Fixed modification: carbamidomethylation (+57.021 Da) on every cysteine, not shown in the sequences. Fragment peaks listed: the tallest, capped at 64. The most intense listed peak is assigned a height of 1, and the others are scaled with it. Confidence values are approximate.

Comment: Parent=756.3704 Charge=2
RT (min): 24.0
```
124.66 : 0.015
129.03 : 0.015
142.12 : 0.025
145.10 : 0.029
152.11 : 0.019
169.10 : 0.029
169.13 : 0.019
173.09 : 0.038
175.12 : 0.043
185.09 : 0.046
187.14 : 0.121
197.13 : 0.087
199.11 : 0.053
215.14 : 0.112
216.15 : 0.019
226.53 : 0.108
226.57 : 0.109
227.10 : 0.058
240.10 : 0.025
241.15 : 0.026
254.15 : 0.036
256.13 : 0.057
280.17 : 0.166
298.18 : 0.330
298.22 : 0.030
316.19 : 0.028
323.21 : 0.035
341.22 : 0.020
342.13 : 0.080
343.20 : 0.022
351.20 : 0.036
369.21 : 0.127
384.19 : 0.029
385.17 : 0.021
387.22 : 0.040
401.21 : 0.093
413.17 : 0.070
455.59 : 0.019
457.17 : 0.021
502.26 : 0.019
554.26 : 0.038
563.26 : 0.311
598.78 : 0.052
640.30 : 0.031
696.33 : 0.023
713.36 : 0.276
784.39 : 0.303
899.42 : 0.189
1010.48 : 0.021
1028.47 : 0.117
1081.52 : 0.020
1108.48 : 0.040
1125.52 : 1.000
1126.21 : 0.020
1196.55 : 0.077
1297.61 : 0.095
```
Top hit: LTTAPEDAPNTPER, probability 0.99
Modified residues: none
Calculated monoisotopic mass: 1510.7264 Da
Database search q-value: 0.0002
Observed mass: 1510.726 Da
Identified fragments: 175.12 (y1 +R); 401.21 (y3 +PE); 502.26 (y4 +T); 713.36 (y6 +PN); 784.39 (y7 +A); 899.42 (y8 +D); 1028.47 (y9 +E); 1125.52 (y10 +P); 563.26 (y10^2+); 1196.55 (y11 +A); 598.78 (y11^2+); 1297.61 (y12 +T); 215.14 (b2 +LT); 316.19 (b3 +T); 387.22 (b4 +A); 1010.48 (b10); 384.19 (y3-NH3); 696.33 (y6-NH3); 1108.48 (y10-NH3); 554.26 (y10-H2O^2+); 640.30 (y12-H2O^2+); 197.13 (b2-H2O); 298.18 (b3-H2O); 369.21 (b4-H2O); 187.14 (a2); 145.10 (internal-TA-CO); 169.10 (internal-AP); 173.09 (internal-TA); 199.11 (internal-TP); 227.10 (internal-PE); 342.13 (internal-PED); 413.17 (internal-APED)

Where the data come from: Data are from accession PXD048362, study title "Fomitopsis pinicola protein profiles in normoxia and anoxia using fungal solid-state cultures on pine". The sample was taken from Fomitopsis pinicola. Digestion protease: trypsin. Spectra from Orbitrap Exploris 480.